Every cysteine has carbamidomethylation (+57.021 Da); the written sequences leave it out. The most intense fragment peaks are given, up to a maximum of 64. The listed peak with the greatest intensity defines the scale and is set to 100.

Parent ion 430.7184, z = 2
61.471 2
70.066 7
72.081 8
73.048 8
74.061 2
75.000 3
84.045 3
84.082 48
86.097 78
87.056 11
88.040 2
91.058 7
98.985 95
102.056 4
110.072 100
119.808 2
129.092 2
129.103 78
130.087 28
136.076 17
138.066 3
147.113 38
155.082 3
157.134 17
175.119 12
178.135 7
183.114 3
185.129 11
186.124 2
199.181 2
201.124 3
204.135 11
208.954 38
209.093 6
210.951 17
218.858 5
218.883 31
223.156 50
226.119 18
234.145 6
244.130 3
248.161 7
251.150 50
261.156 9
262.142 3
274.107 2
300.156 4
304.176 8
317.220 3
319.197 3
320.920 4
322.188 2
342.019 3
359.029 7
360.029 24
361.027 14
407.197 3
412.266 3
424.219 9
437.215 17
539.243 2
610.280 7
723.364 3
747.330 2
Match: HLADYNK, 99%
Calculated mass: 859.4188 Da
Precursor mass error: +4.0 ppm
Bonds covered: 6 of 6
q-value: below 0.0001
Order not fixed by the main ion series: none
Ions assigned: 84.08 Imm-K-NH3, 86.10 Imm-L/I, 87.06 Imm-N, 88.04 Imm-D, 110.07 Imm-H, 129.10 y1-H2O, 130.09 y1-NH3, 136.08 Imm-Y, 147.11 y1, 157.13 LA-CO internal, 185.13 LA internal, 223.16 a2, 244.13 y2-NH3, 251.15 b2, 261.16 y2, 300.16 LAD internal, 304.18 b3-H2O, 322.19 b3, 407.20 y3-NH3, 424.22 y3, 437.22 b4, 539.24 y4, 610.28 y5, 723.36 y6

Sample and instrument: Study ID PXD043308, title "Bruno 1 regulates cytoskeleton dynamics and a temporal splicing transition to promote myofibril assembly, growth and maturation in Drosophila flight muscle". Sample origin: Drosophila melanogaster. The sample: material: flight muscle. The protease here was trypsin. Run on Q Exactive HF, fragmented with HCD.